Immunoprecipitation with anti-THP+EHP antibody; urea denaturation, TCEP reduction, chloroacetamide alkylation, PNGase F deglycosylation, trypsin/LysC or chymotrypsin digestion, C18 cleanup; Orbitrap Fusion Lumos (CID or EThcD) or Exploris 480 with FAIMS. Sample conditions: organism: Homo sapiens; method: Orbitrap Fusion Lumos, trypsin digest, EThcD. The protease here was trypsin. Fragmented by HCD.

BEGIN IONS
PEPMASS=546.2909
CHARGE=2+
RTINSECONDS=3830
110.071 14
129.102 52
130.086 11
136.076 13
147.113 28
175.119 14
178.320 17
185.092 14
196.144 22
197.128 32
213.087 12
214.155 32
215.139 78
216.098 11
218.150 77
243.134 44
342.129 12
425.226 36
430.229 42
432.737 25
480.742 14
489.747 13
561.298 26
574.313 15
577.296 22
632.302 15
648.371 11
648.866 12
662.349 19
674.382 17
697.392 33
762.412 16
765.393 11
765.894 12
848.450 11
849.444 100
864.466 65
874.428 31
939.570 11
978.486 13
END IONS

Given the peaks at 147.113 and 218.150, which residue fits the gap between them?
Subtraction gives 71.037, which matches the residue mass of alanine (A) (71.037).

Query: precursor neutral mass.
Taking the proton mass 1.00728 off the m/z and then multiplying by 2 gives 1090.567 Da.

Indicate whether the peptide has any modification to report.
No, none to report.

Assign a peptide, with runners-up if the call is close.
LESGKFPDAK
Estimated probability: 0.99
Runners-up: none

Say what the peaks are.
849.444 is y8 | 215.139 is a2 | 218.150 is y2 | 129.102 is y1-H2O | 243.134 is b2 | 430.229 is y4 | 425.226 is y8++ | 874.428 is b8 | 147.113 is y1 | 577.296 is y5 | 662.349 is b6 | 762.412 is y7 | 480.742 is y9-H2O++ | 185.092 is PD-CO internal | 978.486 is y9 | 489.747 is y9++ | 213.087 is PD internal | 130.086 is y1-NH3

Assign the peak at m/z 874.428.
m/z 874.428 = b8; the first 8 residues (LESGKFPD), charge 1+.

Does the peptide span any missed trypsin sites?
missed=1; after K5.